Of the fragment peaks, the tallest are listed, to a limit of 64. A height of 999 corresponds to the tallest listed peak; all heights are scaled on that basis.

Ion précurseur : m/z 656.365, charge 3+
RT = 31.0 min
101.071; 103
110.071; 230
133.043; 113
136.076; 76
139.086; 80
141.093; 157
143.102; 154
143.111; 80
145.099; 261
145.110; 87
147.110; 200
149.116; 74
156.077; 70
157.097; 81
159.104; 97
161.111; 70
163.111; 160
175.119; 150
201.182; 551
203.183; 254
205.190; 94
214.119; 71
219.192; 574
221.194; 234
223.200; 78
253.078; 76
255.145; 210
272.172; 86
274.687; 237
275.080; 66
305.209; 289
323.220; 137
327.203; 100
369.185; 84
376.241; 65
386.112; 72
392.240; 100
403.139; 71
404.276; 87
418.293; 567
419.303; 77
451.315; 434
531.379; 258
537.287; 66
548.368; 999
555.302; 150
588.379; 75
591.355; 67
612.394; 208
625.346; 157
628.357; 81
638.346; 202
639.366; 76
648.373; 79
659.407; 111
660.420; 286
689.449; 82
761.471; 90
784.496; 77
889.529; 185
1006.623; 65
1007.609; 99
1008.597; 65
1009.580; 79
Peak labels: y1 +K(itraq8) (451.315); y2 +P (548.368); y2^2 (274.687); b1 +(itraq8)-L (418.293); b2 +L (531.379); b3 +E (660.420); b4 +T (761.471); b5 +Q (889.529); y3-NH3 (659.407); int(QC(cam)N) (403.139); Q immonium (101.071); C(cam) immonium (133.043); cleaved tag (305.209)
Interpretation: (itraq8)-LLETQC(cam)NQQPK(itraq8) 99%
PTMs: an iTRAQ 8-plex tag on the N-terminus, carbamidomethylation on C6 and an iTRAQ 8-plex tag on K11; Matched intensity: 36%; Bonds covered: 7 of 10; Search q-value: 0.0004

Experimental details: Sample: Penaeus vannamei. Hepatopancreas protein extraction, iTRAQ labelling of pooled subgroups (3 per group), LC-MS/MS on a Q Exactive HF. Peptides were generated by digestion with trypsin. Instrument = Q Exactive HF.